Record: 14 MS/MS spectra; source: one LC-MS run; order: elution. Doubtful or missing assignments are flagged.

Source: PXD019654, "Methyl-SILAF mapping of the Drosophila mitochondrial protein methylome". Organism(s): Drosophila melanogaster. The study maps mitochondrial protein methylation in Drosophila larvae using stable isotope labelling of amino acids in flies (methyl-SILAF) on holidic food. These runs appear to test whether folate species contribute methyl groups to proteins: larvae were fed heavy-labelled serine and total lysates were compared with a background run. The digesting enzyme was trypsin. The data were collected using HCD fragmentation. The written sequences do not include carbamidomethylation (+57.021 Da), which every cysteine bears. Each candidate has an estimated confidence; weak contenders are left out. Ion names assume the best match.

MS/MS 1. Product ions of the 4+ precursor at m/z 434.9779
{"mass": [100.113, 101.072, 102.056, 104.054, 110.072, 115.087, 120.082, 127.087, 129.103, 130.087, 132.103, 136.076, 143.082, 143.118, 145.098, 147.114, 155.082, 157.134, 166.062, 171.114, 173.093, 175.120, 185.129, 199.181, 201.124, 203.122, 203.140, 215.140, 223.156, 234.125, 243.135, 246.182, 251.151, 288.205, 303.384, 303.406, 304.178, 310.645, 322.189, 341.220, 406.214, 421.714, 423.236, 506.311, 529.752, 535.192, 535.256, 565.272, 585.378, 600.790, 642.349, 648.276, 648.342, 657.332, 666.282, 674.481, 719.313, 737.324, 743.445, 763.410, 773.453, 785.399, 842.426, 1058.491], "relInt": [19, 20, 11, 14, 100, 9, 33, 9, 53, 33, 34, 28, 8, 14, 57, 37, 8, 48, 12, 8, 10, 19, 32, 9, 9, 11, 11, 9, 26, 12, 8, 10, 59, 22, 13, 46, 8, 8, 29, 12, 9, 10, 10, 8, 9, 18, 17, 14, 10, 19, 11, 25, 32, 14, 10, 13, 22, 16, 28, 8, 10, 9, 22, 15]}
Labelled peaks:
- 147.114: y1 +K
- 246.182: y2 +V
- 406.214: y3 +C
- 535.256: y4 +E
- 648.342: y5 +L
- 785.399: y6 +H
- 842.426: y7 +G
- 421.714: y7^2
- 1058.491: y9 +SE
- 529.752: y9^2
- 565.272: y10^2 +A
- 600.790: y11^2 +A
- 657.332: y12^2 +L
- 173.093: b2 +TA
- 423.236: b4 +LH
- 129.103: y1-H2O
- 130.087: y1-NH3
- 155.082: b2-H2O
- 145.098: a2
- 322.189: int ALH
- 102.056: immonium E
- 110.072: immonium H
Suggested sequence: TALHLAASEGHLECVK picked at isotope +1, very strong, 99%
Modifications: only the fixed ones
Share of listed intensity explained: 41%
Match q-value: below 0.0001
Measured neutral mass: 1735.882 Da (M+1 peak)

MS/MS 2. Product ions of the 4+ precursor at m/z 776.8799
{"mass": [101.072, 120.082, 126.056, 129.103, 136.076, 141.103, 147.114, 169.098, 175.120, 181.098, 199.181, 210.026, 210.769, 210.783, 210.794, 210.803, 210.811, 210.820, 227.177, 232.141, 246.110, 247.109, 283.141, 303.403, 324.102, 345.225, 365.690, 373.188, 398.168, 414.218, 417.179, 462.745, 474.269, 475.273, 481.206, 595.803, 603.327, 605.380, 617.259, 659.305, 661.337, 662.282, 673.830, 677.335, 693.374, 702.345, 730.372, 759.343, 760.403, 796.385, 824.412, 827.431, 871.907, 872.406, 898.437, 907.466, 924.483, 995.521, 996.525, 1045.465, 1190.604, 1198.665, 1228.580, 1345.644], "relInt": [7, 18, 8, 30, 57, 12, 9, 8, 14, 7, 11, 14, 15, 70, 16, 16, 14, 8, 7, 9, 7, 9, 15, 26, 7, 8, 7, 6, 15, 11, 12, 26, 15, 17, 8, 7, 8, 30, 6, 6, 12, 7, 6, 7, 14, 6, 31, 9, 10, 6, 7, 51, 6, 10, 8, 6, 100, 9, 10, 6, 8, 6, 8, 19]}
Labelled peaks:
- 147.114: y1 +K
- 730.372: y7
- 365.690: y7^2
- 827.431: y8 +P
- 414.218: y8^2
- 924.483: y9 +P
- 462.745: y9^2
- 995.521: y10 +A
- 169.098: b2 +AP
- 373.188: b4 +FG
- 617.259: b6 +DE
- 898.437: b9 +LPA
- 1345.644: b13
- 871.907: b17^2
- 129.103: y1-H2O
- 141.103: a2
- 283.141: int PGQ
- 398.168: int DPGQ
- 417.179: int PFGD
- 659.305: int PFGDEL
- 662.282: int PGQDTY
- 101.072: immonium Q
- 120.082: immonium F
- 136.076: immonium Y
- 872.406: b17^2 isotope
- 996.525: y10 isotope
Suggested sequence: APFGDELPAKGFDPGQDTYTAPPPSGENVK picked at isotope +2, strong, 90%
Modifications: none
Share of listed intensity explained: 52%
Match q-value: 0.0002
Measured neutral mass: 3103.490 Da (M+2 peak)

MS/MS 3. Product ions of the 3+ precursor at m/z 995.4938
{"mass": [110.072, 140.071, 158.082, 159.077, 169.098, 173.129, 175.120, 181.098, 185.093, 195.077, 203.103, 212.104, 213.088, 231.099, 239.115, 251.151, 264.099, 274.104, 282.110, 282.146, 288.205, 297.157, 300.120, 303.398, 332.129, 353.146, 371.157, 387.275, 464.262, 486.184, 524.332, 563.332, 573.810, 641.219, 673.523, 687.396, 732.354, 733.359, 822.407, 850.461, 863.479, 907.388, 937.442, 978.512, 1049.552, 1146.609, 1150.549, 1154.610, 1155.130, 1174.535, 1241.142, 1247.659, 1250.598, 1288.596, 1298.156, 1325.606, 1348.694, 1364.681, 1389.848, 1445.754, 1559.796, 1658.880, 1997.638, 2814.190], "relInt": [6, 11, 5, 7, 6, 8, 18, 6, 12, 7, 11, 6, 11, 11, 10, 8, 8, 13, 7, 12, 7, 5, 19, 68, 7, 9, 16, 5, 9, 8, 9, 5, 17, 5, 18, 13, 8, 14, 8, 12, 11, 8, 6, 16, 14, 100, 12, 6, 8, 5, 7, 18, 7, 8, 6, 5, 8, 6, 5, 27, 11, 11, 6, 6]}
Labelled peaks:
- 175.120: y1 +R
- 288.205: y2 +L
- 387.275: y3 +V
- 524.332: y4 +H
- 687.396: y5 +Y
- 850.461: y6 +Y
- 978.512: y7 +Q
- 1049.552: y8 +A
- 1146.609: y9 +P
- 573.810: y9^2
- 1247.659: y10 +T
- 1348.694: y11 +T
- 1445.754: y12 +P
- 1559.796: y13 +N
- 1658.880: y14 +V
- 1154.610: y20^2
- 1298.156: y23^2 +DGD
- 231.099: b2 +ET
- 1325.606: b13
- 213.088: b2-H2O
- 300.120: b3-H2O
- 371.157: b4-H2O
- 486.184: b5-H2O
- 203.103: a2
- 159.077: int SA
- 169.098: int PA
- 212.104: int NP
- 251.151: int HI
- 274.104: int SAD
- 297.157: int PAQ
- 464.262: int NVHI
- 110.072: immonium H
Suggested sequence: ETSADGDSVNVHIVNPTTPAQYYHVLR picked at isotope +1, very strong, 99%
Modifications: none
Share of listed intensity explained: 58%
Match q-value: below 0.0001
Measured neutral mass: 2983.460 Da (M+1 peak)

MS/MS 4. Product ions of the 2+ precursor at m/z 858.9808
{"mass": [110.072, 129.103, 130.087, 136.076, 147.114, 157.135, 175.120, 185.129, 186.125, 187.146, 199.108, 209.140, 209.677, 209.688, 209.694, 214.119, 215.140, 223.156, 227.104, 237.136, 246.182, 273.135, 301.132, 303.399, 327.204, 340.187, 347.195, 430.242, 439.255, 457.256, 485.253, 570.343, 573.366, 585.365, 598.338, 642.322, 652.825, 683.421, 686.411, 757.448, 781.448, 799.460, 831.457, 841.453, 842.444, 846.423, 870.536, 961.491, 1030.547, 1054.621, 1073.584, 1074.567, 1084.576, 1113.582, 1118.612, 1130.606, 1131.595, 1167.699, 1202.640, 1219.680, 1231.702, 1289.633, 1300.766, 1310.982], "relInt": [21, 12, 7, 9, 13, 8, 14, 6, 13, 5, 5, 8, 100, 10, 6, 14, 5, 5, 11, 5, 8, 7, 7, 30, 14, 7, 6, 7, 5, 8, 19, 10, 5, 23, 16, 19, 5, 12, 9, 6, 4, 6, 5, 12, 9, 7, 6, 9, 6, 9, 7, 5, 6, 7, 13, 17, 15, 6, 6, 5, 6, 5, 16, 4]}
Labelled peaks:
- 147.114: y1 +K
- 246.182: y2 +V
- 585.365: y5 +PEL
- 686.411: y6 +T
- 757.448: y7 +A
- 870.536: y8 +L
- 1118.612: y10 +TM(ox)
- 1231.702: y11 +L
- 185.129: b2 +AI
- 485.253: b4 +YH
- 598.338: b5 +L
- 846.423: b7 +TM(ox)
- 1030.547: b9 +LA
- 1131.595: b10 +T
- 129.103: y1-H2O
- 130.087: y1-NH3
- 1054.621: y10-CH4SO
- 1167.699: y11-CH4SO
- 1113.582: b10-H2O
- 157.135: a2
- 457.256: a4
- 570.343: a5
- 340.187: int PEL
- 439.255: int PELV
- 110.072: immonium H
- 136.076: immonium Y
Suggested sequence: AIYHLTM(ox)LATPELVK picked at isotope +1, very strong, 99%
Modifications: oxidation on M7
Share of listed intensity explained: 38%
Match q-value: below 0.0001
Measured neutral mass: 1715.947 Da (M+1 peak)

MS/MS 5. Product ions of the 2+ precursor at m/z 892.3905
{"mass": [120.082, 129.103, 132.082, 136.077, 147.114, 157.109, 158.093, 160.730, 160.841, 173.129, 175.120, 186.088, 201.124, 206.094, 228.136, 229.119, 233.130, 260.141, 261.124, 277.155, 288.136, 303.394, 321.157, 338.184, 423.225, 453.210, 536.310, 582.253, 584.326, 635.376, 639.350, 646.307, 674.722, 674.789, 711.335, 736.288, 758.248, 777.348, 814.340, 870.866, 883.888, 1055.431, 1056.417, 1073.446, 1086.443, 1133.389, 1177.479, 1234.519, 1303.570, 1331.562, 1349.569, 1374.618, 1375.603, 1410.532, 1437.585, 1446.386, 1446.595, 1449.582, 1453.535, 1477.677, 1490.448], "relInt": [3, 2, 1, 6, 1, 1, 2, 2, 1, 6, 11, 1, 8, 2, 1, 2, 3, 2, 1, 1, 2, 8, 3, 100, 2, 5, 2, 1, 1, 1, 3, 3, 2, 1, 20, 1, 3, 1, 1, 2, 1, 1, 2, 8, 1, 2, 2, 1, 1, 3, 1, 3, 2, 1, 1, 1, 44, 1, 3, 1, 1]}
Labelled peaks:
- 175.120: y1 +R
- 338.184: y2 +Y
- 453.210: y3 +D
- 582.253: y4 +E
- 814.340: y6 +TM
- 1073.446: y8 +QM
- 201.124: b2 +SL
- 711.335: b6
- 1331.562: b11
- 1446.595: b12 +D
- 157.109: y1-H2O
- 158.093: y1-NH3
- 321.157: y2-NH3
- 1055.431: y8-H2O
- 1056.417: y8-NH3
- 1453.535: y11-NH3
- 173.129: a2
- 1303.570: a11
- 233.130: int PY-CO
- 261.124: int PY
- 136.077: immonium Y
Suggested sequence: SLLPYDQMTMEDYR plus a sodium ion in place of a proton (+21.982 Da), site not determined, strong, 90%
Measured neutral mass: 1782.766 Da

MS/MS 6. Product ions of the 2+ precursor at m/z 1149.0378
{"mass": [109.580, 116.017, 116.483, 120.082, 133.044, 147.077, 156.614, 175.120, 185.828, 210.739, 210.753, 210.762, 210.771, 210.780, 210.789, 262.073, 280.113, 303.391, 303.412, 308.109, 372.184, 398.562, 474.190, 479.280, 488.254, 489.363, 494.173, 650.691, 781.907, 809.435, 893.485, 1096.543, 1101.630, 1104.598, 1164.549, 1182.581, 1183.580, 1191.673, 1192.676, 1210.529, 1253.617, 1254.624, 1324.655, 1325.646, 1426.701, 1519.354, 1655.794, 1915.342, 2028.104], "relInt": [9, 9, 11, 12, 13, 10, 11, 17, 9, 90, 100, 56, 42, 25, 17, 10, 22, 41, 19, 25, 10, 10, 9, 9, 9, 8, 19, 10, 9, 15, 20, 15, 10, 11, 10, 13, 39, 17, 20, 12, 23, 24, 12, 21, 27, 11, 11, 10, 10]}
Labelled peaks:
- 175.120: y1 +R
- 893.485: y7
- 1182.581: y10 +SSD
- 1253.617: y11 +A
- 1324.655: y12 +A
- 308.109: b2 +CF
- 494.173: b4 +AD
- 133.044: a1
- 280.113: a2
- 120.082: immonium F
- 1183.580: y10 isotope
- 1254.624: y11 isotope
Suggested sequence: CFADFGTATAASSDNSYQLLR picked at isotope +2, strong, 90%
Modifications: only the fixed ones
Share of listed intensity explained: 25%
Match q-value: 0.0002
Measured neutral mass: 2296.061 Da (M+2 peak)

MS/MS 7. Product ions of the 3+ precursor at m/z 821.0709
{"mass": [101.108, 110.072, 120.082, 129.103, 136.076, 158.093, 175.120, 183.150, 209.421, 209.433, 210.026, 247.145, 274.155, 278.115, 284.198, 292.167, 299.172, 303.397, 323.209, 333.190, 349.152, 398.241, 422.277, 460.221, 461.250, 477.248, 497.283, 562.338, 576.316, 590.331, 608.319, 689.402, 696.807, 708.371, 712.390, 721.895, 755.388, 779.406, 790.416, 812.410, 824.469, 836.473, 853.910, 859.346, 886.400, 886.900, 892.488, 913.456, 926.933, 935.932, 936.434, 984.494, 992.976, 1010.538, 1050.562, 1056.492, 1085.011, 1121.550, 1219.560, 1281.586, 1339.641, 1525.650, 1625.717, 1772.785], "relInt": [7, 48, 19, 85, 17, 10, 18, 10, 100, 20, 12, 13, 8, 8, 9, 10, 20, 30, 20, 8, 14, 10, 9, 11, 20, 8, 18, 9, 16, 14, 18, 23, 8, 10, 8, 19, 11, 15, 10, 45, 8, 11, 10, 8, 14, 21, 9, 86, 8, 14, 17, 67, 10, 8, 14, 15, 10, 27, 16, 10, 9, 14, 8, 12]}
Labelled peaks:
- 175.120: y1 +R
- 333.190: y3 +TG
- 461.250: y5 +GA
- 608.319: y6 +F
- 755.388: y7 +F
- 812.410: y8 +G
- 913.456: y9 +T
- 984.494: y10 +A
- 1121.550: y11 +H
- 1281.586: y12 +C
- 1525.650: y14 +DE
- 886.400: y16^2 +FV
- 935.932: y17^2 +V
- 1085.011: y20^2 +NAL
- 292.167: b2 +KY
- 477.248: b4 +NA
- 590.331: b5 +L
- 689.402: b6 +V
- 836.473: b7 +F
- 1050.562: b9 +VD
- 1339.641: b11 +EC
- 926.933: b16^2
- 158.093: y1-NH3
- 696.807: y13-H2O^2
- 274.155: b2-H2O
- 460.221: b4-NH3
- 101.108: a1
- 562.338: a5
- 247.145: int VF
- 278.115: int YN
- 284.198: int ALV
- 299.172: int NAL
- 349.152: int YNA
- 398.241: int NALV
- 110.072: immonium H
- 120.082: immonium F
- 136.076: immonium Y
- 886.900: y16^2 isotope
- 936.434: y17^2 isotope
Suggested sequence: KYNALVFVDECHATGFFGATGR picked at isotope +1, very strong, 99%
Modifications: only the fixed ones
Share of listed intensity explained: 59%
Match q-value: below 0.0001
Measured neutral mass: 2460.191 Da (M+1 peak)

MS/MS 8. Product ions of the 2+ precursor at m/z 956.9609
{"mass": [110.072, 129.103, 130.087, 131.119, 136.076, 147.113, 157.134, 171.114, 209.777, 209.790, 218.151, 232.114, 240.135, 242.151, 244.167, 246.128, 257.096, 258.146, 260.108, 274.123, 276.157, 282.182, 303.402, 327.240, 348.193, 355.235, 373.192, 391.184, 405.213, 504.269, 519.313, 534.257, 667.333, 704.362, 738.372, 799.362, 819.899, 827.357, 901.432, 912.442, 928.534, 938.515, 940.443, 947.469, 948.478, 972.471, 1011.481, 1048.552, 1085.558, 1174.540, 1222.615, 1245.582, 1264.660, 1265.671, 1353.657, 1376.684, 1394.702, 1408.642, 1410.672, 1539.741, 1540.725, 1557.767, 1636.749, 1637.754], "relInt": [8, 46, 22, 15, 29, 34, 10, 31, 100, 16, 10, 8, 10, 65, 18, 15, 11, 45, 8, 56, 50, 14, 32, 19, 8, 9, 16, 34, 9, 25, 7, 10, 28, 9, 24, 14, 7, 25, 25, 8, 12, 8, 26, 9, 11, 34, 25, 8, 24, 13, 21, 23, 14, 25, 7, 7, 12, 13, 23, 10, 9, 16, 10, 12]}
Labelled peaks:
- 147.113: y1 +K
- 276.157: y2 +E
- 391.184: y3 +D
- 504.269: y4 +L
- 667.333: y5 +Y
- 738.372: y6 +A
- 901.432: y7 +Y
- 972.471: y8 +A
- 1085.558: y9 +L
- 1222.615: y10 +H
- 1353.657: y11 +M
- 1410.672: y12 +G
- 819.899: y14^2 +VE
- 274.123: b2 +LC
- 373.192: b3 +V
- 827.357: b7
- 940.443: b8 +L
- 1011.481: b9 +A
- 1174.540: b10 +Y
- 1245.582: b11 +A
- 1408.642: b12 +Y
- 1636.749: b14 +LD
- 129.103: y1-H2O
- 130.087: y1-NH3
- 258.146: y2-H2O
- 246.128: a2
- 799.362: a7
- 912.442: a8
- 232.114: int CV-CO
- 260.108: int CV
- 348.193: int LAY
- 110.072: immonium H
- 136.076: immonium Y
- 1637.754: b14 isotope
Suggested sequence: LCVEGMHLAYAYLDEK picked at isotope +1, very strong, 99%
Modifications: only the fixed ones
Share of listed intensity explained: 59%
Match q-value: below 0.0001
Measured neutral mass: 1911.907 Da (M+1 peak)

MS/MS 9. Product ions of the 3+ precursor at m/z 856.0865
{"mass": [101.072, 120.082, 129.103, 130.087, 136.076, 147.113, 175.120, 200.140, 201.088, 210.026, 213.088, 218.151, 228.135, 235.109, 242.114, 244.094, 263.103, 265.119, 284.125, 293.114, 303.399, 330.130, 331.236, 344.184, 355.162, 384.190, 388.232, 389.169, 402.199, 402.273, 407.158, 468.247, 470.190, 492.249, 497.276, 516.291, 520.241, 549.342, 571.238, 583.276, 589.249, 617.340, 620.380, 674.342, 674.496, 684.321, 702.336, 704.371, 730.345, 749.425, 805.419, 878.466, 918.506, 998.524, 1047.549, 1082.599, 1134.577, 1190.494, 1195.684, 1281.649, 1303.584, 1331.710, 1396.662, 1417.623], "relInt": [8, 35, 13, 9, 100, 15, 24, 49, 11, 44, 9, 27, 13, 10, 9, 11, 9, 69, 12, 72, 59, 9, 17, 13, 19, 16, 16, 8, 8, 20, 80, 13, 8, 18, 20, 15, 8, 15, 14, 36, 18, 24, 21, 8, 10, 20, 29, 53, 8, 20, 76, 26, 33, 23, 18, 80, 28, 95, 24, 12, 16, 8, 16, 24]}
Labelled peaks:
- 175.120: y1 +R
- 388.232: y3 +NV
- 516.291: y4 +Q
- 617.340: y5 +T
- 704.371: y6 +S
- 805.419: y7 +T
- 918.506: y8 +L
- 1047.549: y9 +E
- 1134.577: y10 +S
- 1281.649: y11 +F
- 389.169: b4
- 589.249: b6 +EA
- 702.336: b7 +L
- 242.114: b3-H2O
- 571.238: b6-H2O
- 684.321: b7-H2O
- 674.342: a7
- 284.125: int PEG
- 330.130: int AEE
- 344.184: int ELT
- 355.162: int PEGA
- 468.247: int PEGAI
- 583.276: int PEGAID
- 101.072: immonium Q
- 120.082: immonium F
Suggested sequence: TSAEEALPEGAIDFSELTSTQNVR picked at isotope +1, very strong, 99%
Modifications: none
Share of listed intensity explained: 33%
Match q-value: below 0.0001
Measured neutral mass: 2565.238 Da (M+1 peak)

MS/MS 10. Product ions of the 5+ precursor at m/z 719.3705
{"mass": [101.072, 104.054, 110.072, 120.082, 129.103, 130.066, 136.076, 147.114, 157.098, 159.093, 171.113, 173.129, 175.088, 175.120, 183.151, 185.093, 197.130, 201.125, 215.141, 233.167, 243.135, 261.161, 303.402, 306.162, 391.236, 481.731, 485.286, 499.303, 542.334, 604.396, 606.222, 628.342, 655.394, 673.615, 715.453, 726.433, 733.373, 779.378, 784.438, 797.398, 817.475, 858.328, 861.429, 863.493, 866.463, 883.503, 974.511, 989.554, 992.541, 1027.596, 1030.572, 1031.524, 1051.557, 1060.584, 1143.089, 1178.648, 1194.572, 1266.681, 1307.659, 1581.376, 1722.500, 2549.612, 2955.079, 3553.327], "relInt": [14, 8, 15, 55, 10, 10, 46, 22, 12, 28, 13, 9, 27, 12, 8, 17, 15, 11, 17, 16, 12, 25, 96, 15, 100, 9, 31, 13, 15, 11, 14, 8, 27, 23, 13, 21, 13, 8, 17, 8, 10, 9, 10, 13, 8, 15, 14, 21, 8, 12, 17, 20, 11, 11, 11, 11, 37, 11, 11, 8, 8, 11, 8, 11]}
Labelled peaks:
- 175.120: y1 +R
- 485.286: y4 +PVN
- 655.394: y6 +GL
- 726.433: y7 +A
- 863.493: y8 +H
- 992.541: y9 +E
- 1143.089: y21^2
- 1031.524: b8
- 1194.572: b9 +Y
- 1307.659: b10 +I
- 974.511: y9-H2O
- 306.162: a2
- 101.072: immonium Q
- 110.072: immonium H
- 120.082: immonium F
- 136.076: immonium Y
- 159.093: immonium W
Suggested sequence: FWQGNREIYIPSPSWGNHVAIFEHAGLPVNR picked at isotope +1, moderate, 75%; FWQGNREIYIPSPSWGN(deam)HVAIFEHAGLPVNR, very weak, 10%
Measured neutral mass: 3591.816 Da (M+1 peak)

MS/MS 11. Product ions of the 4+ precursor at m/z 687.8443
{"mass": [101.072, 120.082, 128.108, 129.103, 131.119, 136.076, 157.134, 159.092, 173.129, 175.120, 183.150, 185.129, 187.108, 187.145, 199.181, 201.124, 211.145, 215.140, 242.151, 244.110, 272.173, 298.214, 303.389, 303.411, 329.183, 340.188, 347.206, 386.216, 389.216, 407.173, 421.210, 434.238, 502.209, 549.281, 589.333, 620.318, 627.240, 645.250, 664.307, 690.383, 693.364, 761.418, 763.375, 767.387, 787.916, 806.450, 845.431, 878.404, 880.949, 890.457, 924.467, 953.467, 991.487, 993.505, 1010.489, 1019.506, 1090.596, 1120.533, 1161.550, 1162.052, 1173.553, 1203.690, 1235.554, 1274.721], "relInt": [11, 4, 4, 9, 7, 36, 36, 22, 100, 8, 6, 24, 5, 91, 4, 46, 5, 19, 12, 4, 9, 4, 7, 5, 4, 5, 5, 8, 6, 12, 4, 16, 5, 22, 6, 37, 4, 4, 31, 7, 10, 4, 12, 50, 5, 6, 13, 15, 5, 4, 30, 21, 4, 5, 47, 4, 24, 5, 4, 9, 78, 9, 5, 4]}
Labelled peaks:
- 175.120: y1 +R
- 272.173: y2 +P
- 386.216: y3 +N
- 549.281: y4 +Y
- 664.307: y5 +D
- 763.375: y6 +V
- 878.404: y7 +D
- 991.487: y8 +L
- 1120.533: y9 +E
- 1235.554: y10 +D
- 953.467: y15^2
- 1161.550: y19^2
- 185.129: b2 +AL
- 298.214: b3 +L
- 1173.553: b20-NH3^2
- 157.134: a2
- 421.210: int EYK
- 136.076: immonium Y
- 1162.052: y19^2 isotope
Suggested sequence: ALLQ(deam)SLSEEYKHLDELDVDYNPR, weak, 55%; ALLQSLSEEYKHLDELDVDYNPR picked at isotope +1, very weak, 35%
Measured neutral mass: 2747.348 Da

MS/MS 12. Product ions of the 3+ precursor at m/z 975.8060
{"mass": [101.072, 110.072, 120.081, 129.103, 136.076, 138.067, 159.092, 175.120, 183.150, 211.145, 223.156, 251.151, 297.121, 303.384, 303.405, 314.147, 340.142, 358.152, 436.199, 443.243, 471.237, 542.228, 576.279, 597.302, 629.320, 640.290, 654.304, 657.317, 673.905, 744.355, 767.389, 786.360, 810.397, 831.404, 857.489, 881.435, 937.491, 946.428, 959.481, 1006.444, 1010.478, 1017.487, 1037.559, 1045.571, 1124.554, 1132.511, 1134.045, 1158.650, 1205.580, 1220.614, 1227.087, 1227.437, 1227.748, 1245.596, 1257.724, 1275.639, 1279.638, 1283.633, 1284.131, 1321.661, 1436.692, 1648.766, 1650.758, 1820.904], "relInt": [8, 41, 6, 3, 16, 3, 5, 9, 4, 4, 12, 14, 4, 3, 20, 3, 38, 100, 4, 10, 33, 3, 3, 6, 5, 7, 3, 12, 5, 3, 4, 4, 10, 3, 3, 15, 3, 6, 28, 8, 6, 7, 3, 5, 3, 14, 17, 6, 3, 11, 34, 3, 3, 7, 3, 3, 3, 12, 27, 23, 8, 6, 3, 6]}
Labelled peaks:
- 175.120: y1 +R
- 436.199: y3 +TC
- 640.290: y5 +GF
- 810.397: y7 +GL
- 881.435: y8 +A
- 1010.478: y9 +E
- 1220.614: y11 +PL
- 1321.661: y12 +T
- 1436.692: y13 +D
- 1648.766: y15 +PD
- 959.481: y17^2 +LR
- 1134.045: y20^2 +SFD
- 1227.087: y21^2 +W
- 1283.633: y22^2 +L
- 358.152: b3 +GYH
- 471.237: b4 +L
- 657.317: b5 +W
- 744.355: b6 +S
- 1006.444: b8 +FD
- 1275.639: b10 +LR
- 340.142: b3-H2O
- 629.320: b10-H2O^2
- 443.243: a4
- 183.150: int PL-CO
- 211.145: int PL
- 223.156: int HL-CO
- 251.151: int HL
- 110.072: immonium H
- 120.081: immonium F
- 136.076: immonium Y
- 159.092: immonium W
- 1284.131: y22^2 isotope
Suggested sequence: GYHLWSFDLRPDDTPLEAGLGFTCR picked at isotope +2, very strong, 99%
Modifications: only the fixed ones
Share of listed intensity explained: 77%
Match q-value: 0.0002
Measured neutral mass: 2924.396 Da (M+2 peak)

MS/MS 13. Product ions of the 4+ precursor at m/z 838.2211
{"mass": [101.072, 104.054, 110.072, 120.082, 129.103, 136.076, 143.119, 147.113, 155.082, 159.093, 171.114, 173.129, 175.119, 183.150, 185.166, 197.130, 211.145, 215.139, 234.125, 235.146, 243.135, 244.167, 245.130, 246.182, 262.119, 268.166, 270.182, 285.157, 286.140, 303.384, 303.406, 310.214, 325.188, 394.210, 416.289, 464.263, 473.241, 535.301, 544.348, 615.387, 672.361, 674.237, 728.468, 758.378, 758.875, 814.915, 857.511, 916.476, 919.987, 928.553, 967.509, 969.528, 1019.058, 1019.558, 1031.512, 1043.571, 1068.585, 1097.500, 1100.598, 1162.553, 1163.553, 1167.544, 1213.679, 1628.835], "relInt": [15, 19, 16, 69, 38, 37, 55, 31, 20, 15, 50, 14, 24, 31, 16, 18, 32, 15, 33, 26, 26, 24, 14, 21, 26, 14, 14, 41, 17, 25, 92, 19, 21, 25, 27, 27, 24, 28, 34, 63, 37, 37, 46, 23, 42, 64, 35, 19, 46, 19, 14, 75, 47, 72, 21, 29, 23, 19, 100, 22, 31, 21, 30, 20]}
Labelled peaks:
- 147.113: y1 +K
- 246.182: y2 +V
- 416.289: y4 +GL
- 544.348: y5 +Q
- 615.387: y6 +A
- 728.468: y7 +L
- 857.511: y8 +E
- 928.553: y9 +A
- 1043.571: y10 +D
- 1100.598: y11 +G
- 1213.679: y12 +L
- 758.378: b12^2
- 1628.835: b13 +I
- 814.915: b13^2
- 919.987: b15^2 +PL
- 969.528: b16^2 +V
- 1019.058: b17^2 +V
- 1068.585: b18^2 +V
- 129.103: y1-H2O
- 270.182: int VLG
- 286.140: int LGD
- 310.214: int PLV
- 101.072: immonium Q
- 110.072: immonium H
- 758.875: b12^2 isotope
- 1019.558: b17^2 isotope
Suggested sequence: LLVQLQHCEEHQIPLVVVLGDAELAQGLVK picked at isotope +1, very strong, 99%
Modifications: only the fixed ones
Share of listed intensity explained: 47%
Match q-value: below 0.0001
Measured neutral mass: 3348.855 Da (M+1 peak)

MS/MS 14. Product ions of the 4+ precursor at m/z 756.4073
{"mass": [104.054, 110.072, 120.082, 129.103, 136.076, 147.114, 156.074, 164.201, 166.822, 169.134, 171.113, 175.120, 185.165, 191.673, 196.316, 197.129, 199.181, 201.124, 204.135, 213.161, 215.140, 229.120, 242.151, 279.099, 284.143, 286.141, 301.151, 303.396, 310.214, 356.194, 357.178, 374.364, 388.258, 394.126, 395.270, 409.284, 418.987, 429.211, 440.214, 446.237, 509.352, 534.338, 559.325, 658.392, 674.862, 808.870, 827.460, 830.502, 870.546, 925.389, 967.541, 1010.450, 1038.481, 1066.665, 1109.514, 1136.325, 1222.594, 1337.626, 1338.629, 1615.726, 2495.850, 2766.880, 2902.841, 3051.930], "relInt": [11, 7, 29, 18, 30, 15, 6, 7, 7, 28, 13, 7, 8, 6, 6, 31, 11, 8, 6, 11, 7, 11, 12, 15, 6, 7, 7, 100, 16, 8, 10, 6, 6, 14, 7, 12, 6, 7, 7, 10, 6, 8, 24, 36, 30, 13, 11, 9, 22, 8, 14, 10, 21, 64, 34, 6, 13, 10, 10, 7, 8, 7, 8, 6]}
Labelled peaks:
- 147.114: y1 +K
- 204.135: y2 +G
- 446.237: y4 +QN
- 559.325: y5 +L
- 658.392: y6 +V
- 870.546: y8 +LV
- 1066.665: y10 +PV
- 925.389: b8
- 1038.481: b9 +L
- 1109.514: b10 +A
- 1222.594: b11 +L
- 1337.626: b12 +D
- 1615.726: b14 +YD
- 129.103: y1-H2O
- 301.151: y3-NH3
- 429.211: y4-NH3
- 242.151: int VAA
- 286.141: int DVA
- 310.214: int PVL
- 356.194: int LQN
- 357.178: int DVAA
- 394.126: int DYD
- 409.284: int VPVL
- 110.072: immonium H
- 136.076: immonium Y
- 1338.629: b12 isotope
Suggested sequence: VDIDEHSELALDYDVAAVPVLVVLQNGK picked at isotope +1, strong, 90%
Modifications: none
Share of listed intensity explained: 47%
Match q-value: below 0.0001
Measured neutral mass: 3021.600 Da (M+1 peak)